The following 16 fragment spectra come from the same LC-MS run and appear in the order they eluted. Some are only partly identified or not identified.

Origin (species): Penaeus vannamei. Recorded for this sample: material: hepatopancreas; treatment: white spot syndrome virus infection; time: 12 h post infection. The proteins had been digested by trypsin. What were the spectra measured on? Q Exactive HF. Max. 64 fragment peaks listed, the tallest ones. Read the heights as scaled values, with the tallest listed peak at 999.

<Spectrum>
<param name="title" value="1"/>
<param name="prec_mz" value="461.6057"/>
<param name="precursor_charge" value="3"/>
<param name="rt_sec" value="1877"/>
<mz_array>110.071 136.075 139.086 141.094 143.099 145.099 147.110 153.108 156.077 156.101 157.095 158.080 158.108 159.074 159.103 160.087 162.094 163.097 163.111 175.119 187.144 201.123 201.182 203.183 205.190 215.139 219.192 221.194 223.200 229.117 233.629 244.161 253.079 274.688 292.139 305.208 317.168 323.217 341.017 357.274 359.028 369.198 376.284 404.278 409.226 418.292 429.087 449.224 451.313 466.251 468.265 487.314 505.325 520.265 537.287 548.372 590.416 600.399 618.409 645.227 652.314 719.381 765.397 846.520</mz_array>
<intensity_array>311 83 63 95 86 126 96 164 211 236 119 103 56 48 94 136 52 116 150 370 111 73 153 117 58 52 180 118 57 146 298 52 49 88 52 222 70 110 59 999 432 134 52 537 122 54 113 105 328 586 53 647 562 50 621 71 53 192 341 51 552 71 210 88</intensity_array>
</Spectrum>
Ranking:
1. [+304.2054]-VTIIDAPGHR (0.99)
Ions assigned: 110.071 -> immonium H; 175.119 -> y1; 187.144 -> internal TI-CO; 201.123 -> internal ID-CO; 215.139 -> internal TI; 229.117 -> internal ID; 233.629 -> y4²⁺; 292.139 -> internal PGH; 369.198 -> y3; 376.284 -> a1; 404.278 -> b1; 449.224 -> y4-NH3; 466.251 -> y4; 487.314 -> b2-H2O; 505.325 -> b2; 520.265 -> y5-NH3; 537.287 -> y5; 590.416 -> a3; 600.399 -> b3-H2O; 618.409 -> b3; 652.314 -> y6; 765.397 -> y7; 846.520 -> b5

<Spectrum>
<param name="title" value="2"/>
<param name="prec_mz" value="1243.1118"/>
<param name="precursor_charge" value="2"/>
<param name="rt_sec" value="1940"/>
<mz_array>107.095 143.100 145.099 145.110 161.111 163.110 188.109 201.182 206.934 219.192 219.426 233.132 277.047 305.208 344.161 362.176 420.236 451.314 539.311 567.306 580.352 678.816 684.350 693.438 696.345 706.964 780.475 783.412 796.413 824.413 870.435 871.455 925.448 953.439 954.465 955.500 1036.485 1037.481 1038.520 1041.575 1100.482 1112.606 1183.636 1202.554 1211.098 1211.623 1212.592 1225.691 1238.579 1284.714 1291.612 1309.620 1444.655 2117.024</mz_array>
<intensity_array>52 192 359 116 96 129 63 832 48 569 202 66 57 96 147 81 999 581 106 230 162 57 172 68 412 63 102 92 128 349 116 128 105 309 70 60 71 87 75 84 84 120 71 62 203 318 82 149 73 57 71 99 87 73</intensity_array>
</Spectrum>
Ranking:
1. [+304.2054]-DFEQEM[+15.9949]TTAASSSSLEK[+304.2054] (0.99)
Ions assigned: 305.208 -> tag ion; 420.236 -> b1; 451.314 -> y1; 539.311 -> a2; 567.306 -> b2; 580.352 -> y2; 693.438 -> y3; 696.345 -> b3; 780.475 -> y4; 796.413 -> a4; 824.413 -> b4; 925.448 -> a5; 953.439 -> b5; 1036.485 -> b6-CH4SO; 1037.481 -> b6-CH4SO 13C; 1041.575 -> y7; 1100.482 -> b6; 1112.606 -> y8; 1183.636 -> y9; 1238.579 -> b8-CH4SO; 1284.714 -> y10; 1309.620 -> b9-CH4SO; 1444.655 -> b10

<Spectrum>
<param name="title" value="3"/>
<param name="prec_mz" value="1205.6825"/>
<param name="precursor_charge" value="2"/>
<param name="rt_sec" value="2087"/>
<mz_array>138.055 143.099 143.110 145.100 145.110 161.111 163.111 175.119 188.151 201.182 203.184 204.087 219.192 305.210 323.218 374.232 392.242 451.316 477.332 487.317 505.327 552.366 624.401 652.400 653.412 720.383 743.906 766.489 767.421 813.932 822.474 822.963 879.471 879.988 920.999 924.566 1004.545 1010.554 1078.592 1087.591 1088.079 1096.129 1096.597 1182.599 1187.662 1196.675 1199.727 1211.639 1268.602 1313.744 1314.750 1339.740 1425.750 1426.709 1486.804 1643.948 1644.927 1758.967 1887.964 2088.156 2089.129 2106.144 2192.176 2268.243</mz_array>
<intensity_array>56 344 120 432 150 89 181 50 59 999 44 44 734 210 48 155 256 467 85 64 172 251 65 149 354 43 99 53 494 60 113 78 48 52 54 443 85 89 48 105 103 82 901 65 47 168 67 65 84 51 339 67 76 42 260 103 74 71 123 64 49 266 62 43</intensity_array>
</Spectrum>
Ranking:
1. [+304.2054]-SLFDK[+304.2054]DGDGTITTK[+304.2054] (0.99)
Ions assigned: 305.210 -> tag ion; 392.242 -> b1; 451.316 -> y1; 477.332 -> a2; 487.317 -> b2-H2O; 505.327 -> b2; 552.366 -> y2; 624.401 -> a3; 652.400 -> b3; 653.412 -> y3; 720.383 -> internal DK[+304.2054]DG; 743.906 -> b8²⁺; 766.489 -> y4; 767.421 -> b4; 813.932 -> b10-H2O²⁺; 822.474 -> y10²⁺; 879.471 -> b11²⁺; 879.988 -> y11²⁺; 920.999 -> b12-H2O²⁺; 924.566 -> y6; 1078.592 -> y8-H2O; 1096.597 -> y8; 1196.675 -> precursor-H2O²⁺; 1199.727 -> b5; 1211.639 -> y9; 1314.750 -> b6; 1486.804 -> b8; 1643.948 -> y10; 1758.967 -> y11

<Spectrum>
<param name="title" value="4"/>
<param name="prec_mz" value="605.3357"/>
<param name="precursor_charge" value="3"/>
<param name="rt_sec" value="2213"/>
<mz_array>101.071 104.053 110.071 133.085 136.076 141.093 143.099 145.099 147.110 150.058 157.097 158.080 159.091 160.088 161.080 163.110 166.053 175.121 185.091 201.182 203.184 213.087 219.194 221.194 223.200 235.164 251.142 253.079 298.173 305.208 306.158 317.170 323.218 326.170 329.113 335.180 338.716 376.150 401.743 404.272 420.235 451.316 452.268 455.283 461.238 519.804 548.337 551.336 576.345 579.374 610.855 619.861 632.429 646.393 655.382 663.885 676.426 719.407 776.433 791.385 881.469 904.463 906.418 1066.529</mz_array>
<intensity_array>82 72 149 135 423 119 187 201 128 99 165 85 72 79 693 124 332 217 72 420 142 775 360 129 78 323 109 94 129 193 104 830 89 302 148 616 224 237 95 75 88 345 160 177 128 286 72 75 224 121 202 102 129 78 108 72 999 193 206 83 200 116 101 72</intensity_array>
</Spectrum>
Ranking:
1. [+304.2054]-GK[+304.2054]DEISAQNLM (0.90)
Ions assigned: 101.071 -> immonium Q; 104.053 -> immonium M; 150.058 -> y1; 455.283 -> b3²⁺; 519.804 -> b4²⁺; 576.345 -> b5²⁺; 610.855 -> b6-H2O²⁺; 619.861 -> b6²⁺; 655.382 -> b7²⁺; 719.407 -> b8²⁺; 776.433 -> b9²⁺

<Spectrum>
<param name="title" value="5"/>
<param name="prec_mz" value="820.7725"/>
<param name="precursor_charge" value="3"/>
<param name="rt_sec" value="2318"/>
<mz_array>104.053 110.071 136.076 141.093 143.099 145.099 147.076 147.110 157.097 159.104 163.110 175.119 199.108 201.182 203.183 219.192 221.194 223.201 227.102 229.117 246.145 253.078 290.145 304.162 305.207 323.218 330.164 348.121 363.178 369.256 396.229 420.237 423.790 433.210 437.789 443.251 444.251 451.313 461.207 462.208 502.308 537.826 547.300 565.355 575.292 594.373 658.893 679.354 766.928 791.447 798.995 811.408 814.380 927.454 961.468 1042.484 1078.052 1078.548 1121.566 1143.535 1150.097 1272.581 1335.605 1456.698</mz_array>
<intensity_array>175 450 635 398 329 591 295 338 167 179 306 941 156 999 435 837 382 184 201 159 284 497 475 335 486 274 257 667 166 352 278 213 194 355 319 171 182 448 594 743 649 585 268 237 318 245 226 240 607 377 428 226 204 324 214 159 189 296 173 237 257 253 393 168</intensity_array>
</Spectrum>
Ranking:
1. [+304.2054]-K[+304.2054]HEAIETDIFAYEER via the M+1 peak (0.99)
Ions assigned: 110.071 -> immonium H; 136.076 -> immonium Y; 175.119 -> y1; 304.162 -> y2; 330.164 -> internal TDI; 369.256 -> b1²⁺; 433.210 -> y3; 437.789 -> b2²⁺; 502.308 -> b3²⁺; 537.826 -> b4²⁺; 594.373 -> b5²⁺; 658.893 -> b6²⁺; 766.928 -> b8²⁺; 814.380 -> y6; 927.454 -> y7; 1042.484 -> y8; 1143.535 -> y9; 1272.581 -> y10; 1456.698 -> y12

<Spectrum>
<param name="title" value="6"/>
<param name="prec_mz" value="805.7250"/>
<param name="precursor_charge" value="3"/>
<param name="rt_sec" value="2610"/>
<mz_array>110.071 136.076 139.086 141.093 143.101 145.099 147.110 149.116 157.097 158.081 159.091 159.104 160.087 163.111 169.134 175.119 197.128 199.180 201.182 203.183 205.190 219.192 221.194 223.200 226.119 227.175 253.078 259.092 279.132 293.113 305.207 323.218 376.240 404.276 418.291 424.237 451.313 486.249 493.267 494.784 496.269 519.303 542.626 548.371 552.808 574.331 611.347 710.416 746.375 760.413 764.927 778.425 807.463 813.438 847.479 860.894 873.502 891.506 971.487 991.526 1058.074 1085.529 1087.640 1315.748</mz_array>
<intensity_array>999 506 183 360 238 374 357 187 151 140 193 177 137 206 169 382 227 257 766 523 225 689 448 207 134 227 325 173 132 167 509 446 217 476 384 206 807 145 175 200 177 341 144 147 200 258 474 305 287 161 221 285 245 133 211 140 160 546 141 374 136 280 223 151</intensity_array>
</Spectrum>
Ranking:
1. YHINPC[+57.0215]GDFIIGGPQGDAGLTGR (0.60)
Ions assigned: 110.071 -> immonium H; 136.076 -> immonium Y; 175.119 -> y1; 486.249 -> y10²⁺; 574.331 -> y6; 746.375 -> y8; 971.487 -> y10; 1085.529 -> y12

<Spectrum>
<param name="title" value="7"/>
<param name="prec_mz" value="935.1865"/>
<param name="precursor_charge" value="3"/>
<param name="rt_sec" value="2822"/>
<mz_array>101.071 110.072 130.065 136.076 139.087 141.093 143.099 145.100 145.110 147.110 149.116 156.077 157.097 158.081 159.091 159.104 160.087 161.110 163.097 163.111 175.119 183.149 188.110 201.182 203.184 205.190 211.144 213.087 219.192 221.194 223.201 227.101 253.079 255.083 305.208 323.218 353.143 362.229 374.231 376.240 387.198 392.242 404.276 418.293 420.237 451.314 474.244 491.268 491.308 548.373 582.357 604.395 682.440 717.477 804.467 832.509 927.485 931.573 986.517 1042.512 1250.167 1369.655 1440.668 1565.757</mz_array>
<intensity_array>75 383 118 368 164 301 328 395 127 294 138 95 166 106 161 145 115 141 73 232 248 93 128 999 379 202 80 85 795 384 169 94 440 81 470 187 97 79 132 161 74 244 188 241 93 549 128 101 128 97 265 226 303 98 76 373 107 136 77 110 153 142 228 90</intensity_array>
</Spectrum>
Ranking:
1. [+304.2054]-SVLLDVK[+304.2054]PWDDETDMK[+304.2054] (0.99)
Ions assigned: 159.091 -> immonium W; 392.242 -> b1; 451.314 -> y1; 491.308 -> b2; 582.357 -> y2; 604.395 -> b3; 682.440 -> b7²⁺; 717.477 -> b4; 832.509 -> b5; 927.485 -> y5; 931.573 -> b6; 986.517 -> y11²⁺; 1042.512 -> y6; 1440.668 -> y9

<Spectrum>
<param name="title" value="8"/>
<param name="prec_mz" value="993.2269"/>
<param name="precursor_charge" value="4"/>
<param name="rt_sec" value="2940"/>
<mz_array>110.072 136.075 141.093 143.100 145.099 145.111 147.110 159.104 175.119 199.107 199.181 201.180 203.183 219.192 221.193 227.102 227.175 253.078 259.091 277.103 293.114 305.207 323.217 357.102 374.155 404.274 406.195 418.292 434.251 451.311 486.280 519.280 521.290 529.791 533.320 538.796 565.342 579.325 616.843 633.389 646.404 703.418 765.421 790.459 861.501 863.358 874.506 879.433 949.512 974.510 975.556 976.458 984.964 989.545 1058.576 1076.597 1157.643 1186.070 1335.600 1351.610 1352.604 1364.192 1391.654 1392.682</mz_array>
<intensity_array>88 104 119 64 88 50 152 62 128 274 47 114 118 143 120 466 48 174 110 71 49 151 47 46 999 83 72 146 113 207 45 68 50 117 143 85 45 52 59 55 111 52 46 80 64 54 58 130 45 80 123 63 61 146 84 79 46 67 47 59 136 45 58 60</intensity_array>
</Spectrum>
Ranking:
1. [+304.2054]-EVLGSAQSVGC[+57.0215]TVEGQNPHDIIEGINDGSVEVPEE via the M+1 peak (0.45)
2. [+304.2054]-EVLGSAQSVGC[+57.0215]TVEGQN[+0.9840]PHDIIEGINDGSVEVPEE (0.20)
3. [+304.2054]-EVLGSAQSVGC[+57.0215]TVEGQNPHDIIEGIN[+0.9840]DGSVEVPEE (0.20)
4. [+304.2054]-EVLGSAQSVGC[+57.0215]TVEGQ[+0.9840]NPHDIIEGINDGSVEVPEE (0.05)
Deamidation and a 13C precursor both add about 1 Da.
Ions assigned, taking the likeliest candidate: 110.072 -> immonium H; 259.091 -> y2-H2O; 277.103 -> y2; 374.155 -> y3; 434.251 -> b1; 533.320 -> b2; 646.404 -> b3; 703.418 -> b4; 790.459 -> b5; 861.501 -> b6; 989.545 -> b7; 1058.576 -> b8-H2O; 1076.597 -> b8; 1157.643 -> b9-H2O; 1391.654 -> b24²⁺; 1392.682 -> b11

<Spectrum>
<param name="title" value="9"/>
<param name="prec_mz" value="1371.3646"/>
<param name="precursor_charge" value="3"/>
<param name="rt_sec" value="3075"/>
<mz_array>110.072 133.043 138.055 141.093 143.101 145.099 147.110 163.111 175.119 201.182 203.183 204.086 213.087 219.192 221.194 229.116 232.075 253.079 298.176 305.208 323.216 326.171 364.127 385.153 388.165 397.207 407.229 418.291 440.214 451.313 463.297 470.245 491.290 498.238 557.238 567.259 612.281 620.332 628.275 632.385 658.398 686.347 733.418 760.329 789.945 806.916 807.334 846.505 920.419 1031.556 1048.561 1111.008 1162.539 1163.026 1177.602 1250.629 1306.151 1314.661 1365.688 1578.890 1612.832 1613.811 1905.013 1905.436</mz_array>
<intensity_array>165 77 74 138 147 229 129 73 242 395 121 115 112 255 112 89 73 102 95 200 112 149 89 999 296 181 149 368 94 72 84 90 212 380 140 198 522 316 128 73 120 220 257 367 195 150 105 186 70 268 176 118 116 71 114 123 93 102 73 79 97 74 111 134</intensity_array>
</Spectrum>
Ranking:
1. [+304.2054]-WEIISDEHGIQPTGEYTGTDK[+304.2054]DLMELQLER (0.90)
Ions assigned: 110.072 -> immonium H; 175.119 -> y1; 463.297 -> a1; 491.290 -> b1; 620.332 -> b2; 686.347 -> b9²⁺; 733.418 -> b3; 789.945 -> y10²⁺; 806.916 -> b11²⁺; 846.505 -> b4; 1031.556 -> y8; 1048.561 -> b6; 1177.602 -> b7; 1250.629 -> y19²⁺; 1306.151 -> y20-NH3²⁺; 1314.661 -> b8; 1365.688 -> precursor-NH3³⁺; 1578.890 -> y10; 1612.832 -> b11

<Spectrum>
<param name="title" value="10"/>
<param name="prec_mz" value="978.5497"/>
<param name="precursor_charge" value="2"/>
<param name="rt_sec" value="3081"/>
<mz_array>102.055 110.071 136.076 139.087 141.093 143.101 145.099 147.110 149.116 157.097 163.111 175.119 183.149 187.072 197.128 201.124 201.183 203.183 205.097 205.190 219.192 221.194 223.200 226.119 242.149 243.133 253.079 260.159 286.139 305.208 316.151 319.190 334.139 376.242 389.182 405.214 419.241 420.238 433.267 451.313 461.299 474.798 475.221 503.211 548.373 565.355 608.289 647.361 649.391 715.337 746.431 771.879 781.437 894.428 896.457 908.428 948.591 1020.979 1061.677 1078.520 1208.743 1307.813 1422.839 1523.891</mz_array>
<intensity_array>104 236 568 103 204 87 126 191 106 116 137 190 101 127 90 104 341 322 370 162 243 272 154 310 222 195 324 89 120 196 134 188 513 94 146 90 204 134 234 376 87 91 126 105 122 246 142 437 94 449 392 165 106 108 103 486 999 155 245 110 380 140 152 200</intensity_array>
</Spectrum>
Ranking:
1. FGEVTDVFIPK[+304.2054]PFR (0.99)
Ions assigned: 102.055 -> immonium E; 175.119 -> y1; 205.097 -> b2; 286.139 -> internal GEV; 316.151 -> internal VTD; 334.139 -> b3; 419.241 -> y3; 948.591 -> y5; 1061.677 -> y6; 1208.743 -> y7; 1307.813 -> y8; 1422.839 -> y9; 1523.891 -> y10

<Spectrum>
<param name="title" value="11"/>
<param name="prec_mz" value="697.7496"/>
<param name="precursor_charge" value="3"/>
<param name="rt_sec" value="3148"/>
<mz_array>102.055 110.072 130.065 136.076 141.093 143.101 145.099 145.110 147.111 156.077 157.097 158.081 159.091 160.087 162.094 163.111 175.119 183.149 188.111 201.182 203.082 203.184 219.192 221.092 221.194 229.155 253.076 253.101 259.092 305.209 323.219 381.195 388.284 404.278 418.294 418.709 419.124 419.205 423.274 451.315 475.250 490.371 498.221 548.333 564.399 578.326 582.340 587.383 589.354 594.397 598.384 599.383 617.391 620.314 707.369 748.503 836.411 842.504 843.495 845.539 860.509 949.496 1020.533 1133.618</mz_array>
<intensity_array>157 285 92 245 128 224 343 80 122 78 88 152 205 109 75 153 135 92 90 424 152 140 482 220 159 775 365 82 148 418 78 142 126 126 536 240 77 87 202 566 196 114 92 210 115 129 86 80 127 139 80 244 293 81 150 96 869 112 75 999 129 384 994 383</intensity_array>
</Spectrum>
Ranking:
1. [+304.2054]-IC[+57.0215]EEIAIIPSK[+304.2054]PL (0.99)
Ions assigned: 102.055 -> immonium E; 229.155 -> y2; 418.294 -> b1; 419.124 -> internal C[+57.0215]EE; 423.274 -> y5²⁺; 578.326 -> b2; 599.383 -> internal PSK[+304.2054]-H2O; 617.391 -> internal PSK[+304.2054]; 707.369 -> b3; 836.411 -> b4; 845.539 -> y5; 949.496 -> b5; 1020.533 -> b6; 1133.618 -> b7

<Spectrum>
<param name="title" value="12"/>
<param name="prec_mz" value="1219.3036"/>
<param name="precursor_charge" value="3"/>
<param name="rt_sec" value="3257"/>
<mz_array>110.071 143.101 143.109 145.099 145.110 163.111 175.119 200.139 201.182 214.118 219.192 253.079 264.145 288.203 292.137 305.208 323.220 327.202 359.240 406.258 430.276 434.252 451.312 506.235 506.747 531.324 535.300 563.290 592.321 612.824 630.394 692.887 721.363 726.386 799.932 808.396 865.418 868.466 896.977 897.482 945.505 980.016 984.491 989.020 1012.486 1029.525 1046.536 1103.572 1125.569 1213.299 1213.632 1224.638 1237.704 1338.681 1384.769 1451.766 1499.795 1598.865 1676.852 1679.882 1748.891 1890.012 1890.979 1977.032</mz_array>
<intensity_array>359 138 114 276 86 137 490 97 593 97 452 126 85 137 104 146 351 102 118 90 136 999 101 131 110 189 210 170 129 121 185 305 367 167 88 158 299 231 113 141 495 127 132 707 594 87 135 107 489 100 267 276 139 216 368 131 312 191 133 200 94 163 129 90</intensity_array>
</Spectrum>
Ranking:
1. [+304.2054]-TM[+15.9949]VQ[+0.9840]LGLC[+57.0215]AFRHGNIREAHNALLDIQSGGR (0.40)
Ions assigned: 110.071 -> immonium H; 175.119 -> y1; 406.258 -> b1; 535.300 -> b2-H2O; 799.932 -> b11²⁺; 868.466 -> b12²⁺; 896.977 -> b13²⁺; 897.482 -> b13²⁺ 13C; 1029.525 -> y19²⁺; 1213.299 -> precursor-H2O³⁺; 1213.632 -> precursor-NH3³⁺; 1224.638 -> b8; 1598.865 -> b11

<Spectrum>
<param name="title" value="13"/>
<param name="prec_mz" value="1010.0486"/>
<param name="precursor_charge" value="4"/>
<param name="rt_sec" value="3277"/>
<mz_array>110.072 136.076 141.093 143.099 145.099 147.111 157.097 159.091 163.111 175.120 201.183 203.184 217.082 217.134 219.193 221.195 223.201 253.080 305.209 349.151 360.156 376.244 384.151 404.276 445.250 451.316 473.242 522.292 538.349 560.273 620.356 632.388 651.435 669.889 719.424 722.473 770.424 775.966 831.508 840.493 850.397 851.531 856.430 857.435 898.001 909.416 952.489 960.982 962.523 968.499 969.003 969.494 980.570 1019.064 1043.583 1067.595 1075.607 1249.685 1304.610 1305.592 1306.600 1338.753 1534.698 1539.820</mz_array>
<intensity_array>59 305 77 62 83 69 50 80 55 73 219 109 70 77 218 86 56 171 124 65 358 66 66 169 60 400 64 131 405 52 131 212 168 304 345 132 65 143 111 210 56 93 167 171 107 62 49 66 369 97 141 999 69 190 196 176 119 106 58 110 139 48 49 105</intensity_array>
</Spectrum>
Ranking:
1. [+304.2054]-AAIRDPDPVVVLEN[+0.9840]EILYGQPFDISEEALSK[+304.2054] (0.98)
Ions assigned: 136.076 -> immonium Y; 217.082 -> internal SE; 349.151 -> internal YGQ; 360.156 -> internal PFD; 376.244 -> b1; 451.316 -> y1; 473.242 -> internal PFDI; 522.292 -> b7²⁺; 538.349 -> y2; 560.273 -> internal PFDIS; 620.356 -> b9²⁺; 651.435 -> y3; 669.889 -> b10²⁺; 719.424 -> b11²⁺; 722.473 -> y4; 770.424 -> y11²⁺; 775.966 -> b12²⁺; 831.508 -> b5; 840.493 -> b13²⁺; 851.531 -> y5; 898.001 -> b14²⁺; 962.523 -> b15²⁺; 980.570 -> y6; 1019.064 -> b16²⁺; 1043.583 -> b7; 1067.595 -> y7; 1075.607 -> b17²⁺; 1249.685 -> b20²⁺; 1338.753 -> b10; 1539.820 -> y11

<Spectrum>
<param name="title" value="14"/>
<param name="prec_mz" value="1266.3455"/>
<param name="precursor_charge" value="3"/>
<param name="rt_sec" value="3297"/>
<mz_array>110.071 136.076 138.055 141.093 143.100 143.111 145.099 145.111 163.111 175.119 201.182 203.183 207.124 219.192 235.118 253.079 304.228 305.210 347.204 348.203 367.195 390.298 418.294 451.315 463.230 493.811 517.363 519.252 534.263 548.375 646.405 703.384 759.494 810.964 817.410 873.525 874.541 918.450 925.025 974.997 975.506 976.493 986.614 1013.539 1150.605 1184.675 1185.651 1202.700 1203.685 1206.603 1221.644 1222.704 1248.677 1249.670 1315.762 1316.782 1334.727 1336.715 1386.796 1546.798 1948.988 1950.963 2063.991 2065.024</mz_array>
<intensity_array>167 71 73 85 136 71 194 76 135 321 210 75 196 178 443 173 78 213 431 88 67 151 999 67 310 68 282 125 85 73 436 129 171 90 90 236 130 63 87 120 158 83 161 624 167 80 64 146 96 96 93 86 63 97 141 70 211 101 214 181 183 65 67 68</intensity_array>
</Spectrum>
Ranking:
1. [+304.2054]-IVEINLSELAPHIN[+0.9840]GPFTPDLAHPVNAIGDTAR (0.90)
Ions assigned: 110.071 -> immonium H; 175.119 -> y1; 207.124 -> internal PH-CO; 235.118 -> internal PH; 305.210 -> tag ion; 347.204 -> y3; 348.203 -> internal PHI; 390.298 -> a1; 418.294 -> b1; 463.230 -> internal PHIN[+0.9840]; 517.363 -> b2; 519.252 -> y5; 534.263 -> internal PDLAH; 646.405 -> b3; 703.384 -> y7; 759.494 -> b4; 810.964 -> b12²⁺; 817.410 -> y8; 873.525 -> b5; 925.025 -> b14²⁺; 974.997 -> y19²⁺; 975.506 -> y19²⁺ 13C; 986.614 -> b6; 1013.539 -> y10; 1150.605 -> y11; 1184.675 -> b8-H2O; 1185.651 -> b8-NH3; 1202.700 -> b8; 1221.644 -> y12; 1315.762 -> b9; 1334.727 -> y13; 1386.796 -> b10; 1546.798 -> y15; 1948.988 -> y19; 2063.991 -> y20

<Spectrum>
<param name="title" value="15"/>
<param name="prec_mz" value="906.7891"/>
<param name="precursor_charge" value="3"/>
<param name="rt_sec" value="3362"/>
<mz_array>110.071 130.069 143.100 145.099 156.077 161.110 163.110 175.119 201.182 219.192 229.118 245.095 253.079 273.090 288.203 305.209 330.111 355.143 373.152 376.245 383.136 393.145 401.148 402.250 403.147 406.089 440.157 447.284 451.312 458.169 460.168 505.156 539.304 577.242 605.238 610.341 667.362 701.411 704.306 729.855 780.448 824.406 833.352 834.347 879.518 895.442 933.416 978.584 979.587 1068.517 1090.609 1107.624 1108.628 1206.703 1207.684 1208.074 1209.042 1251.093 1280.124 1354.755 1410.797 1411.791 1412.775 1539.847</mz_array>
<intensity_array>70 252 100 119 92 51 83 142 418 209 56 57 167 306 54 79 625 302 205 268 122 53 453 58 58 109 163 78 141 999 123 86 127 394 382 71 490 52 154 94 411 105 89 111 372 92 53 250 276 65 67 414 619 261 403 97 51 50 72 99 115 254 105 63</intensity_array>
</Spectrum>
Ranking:
1. [+304.2054]-AAFDDAIAELDTLSEESYK[+304.2054] plus a sodium ion in place of a proton (+21.982 Da), site not determined (0.35)
Ions assigned: 305.209 -> tag ion; 376.245 -> b1; 447.284 -> b2; 451.312 -> y1; 701.411 -> y3; 824.406 -> b5; 895.442 -> b6; 1068.517 -> y6

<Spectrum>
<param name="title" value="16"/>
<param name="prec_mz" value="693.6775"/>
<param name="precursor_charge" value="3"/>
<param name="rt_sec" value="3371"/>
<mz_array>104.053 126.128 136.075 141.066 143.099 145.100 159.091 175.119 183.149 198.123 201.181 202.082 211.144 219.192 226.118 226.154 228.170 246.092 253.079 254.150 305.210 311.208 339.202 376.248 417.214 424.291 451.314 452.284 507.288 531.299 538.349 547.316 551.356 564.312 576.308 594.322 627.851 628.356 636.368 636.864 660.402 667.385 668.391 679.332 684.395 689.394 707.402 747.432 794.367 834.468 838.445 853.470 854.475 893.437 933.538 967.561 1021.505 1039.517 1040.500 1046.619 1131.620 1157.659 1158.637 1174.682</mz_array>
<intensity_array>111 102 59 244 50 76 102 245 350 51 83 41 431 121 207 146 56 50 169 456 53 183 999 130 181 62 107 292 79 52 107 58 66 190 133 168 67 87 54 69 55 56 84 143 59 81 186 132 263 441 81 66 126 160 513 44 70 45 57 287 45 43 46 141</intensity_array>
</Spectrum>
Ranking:
1. [+304.2054]-AMSIMNSFVN[+0.9840]DIFER (0.99)
Ions assigned: 104.053 -> immonium M; 175.119 -> y1; 226.118 -> y3²⁺; 305.210 -> tag ion; 376.248 -> b1; 507.288 -> b2; 564.312 -> y4; 576.308 -> b3-H2O; 594.322 -> b3; 679.332 -> y5; 689.394 -> b4-H2O; 707.402 -> b4; 794.367 -> y6; 838.445 -> b5; 893.437 -> y7; 1021.505 -> b7-H2O; 1039.517 -> b7; 1040.500 -> y8